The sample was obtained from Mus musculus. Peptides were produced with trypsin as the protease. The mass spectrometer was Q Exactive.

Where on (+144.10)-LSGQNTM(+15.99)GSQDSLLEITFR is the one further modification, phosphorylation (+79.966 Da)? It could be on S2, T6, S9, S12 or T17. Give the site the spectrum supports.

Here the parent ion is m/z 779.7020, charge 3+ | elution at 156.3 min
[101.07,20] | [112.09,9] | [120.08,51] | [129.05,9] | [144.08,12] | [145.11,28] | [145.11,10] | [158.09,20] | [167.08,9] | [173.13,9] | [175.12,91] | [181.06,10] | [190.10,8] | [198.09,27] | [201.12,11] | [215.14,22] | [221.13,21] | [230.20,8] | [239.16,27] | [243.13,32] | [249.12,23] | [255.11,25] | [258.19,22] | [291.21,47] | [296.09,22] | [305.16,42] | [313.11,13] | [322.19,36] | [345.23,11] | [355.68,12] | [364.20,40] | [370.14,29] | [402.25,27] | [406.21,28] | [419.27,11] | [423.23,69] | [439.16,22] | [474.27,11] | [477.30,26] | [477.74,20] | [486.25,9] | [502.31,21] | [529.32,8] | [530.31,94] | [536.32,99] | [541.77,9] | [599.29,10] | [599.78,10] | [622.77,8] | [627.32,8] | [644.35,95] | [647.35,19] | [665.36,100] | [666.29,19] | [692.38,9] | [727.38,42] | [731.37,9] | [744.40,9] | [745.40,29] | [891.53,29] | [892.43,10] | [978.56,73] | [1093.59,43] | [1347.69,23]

Evidence: b6 at 745.40 and b7 at 892.43. Fits S9. Does not fit T6. Placement on S9 fits y8 at 978.56 and y9 at 1093.59; placement on S12 does not. On the basis of b4 at 530.31, b5 at 644.35 and b6 at 745.40, the site that fits is S9, not S2. The site is S9, that is, (+144.10)-LSGQNTM(+15.99)GS(+79.97)QDSLLEITFR.

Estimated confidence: high
Annotated peaks:
101.07 immonium Q
112.09 immonium R-17
120.08 immonium F
145.11 whole tag
158.09 y1-17
173.13 int(SL-28)
175.12 y1
201.12 int(SL)
215.14 int(IT)
221.13 int(TF-28)
230.20 a1
243.13 int(LE)
249.12 int(TF)
258.19 b1
305.16 y2-17
322.19 y2
345.23 b2
402.25 b3
406.21 y3-17
423.23 y3
502.31 a4
530.31 b4
536.32 y4
627.32 b5-17
644.35 b5
647.35 y5-18
665.36 y5
727.38 b6-18
745.40 b6
891.53 y7
892.43 b7
978.56 y8
1093.59 y9
1347.69 y12-98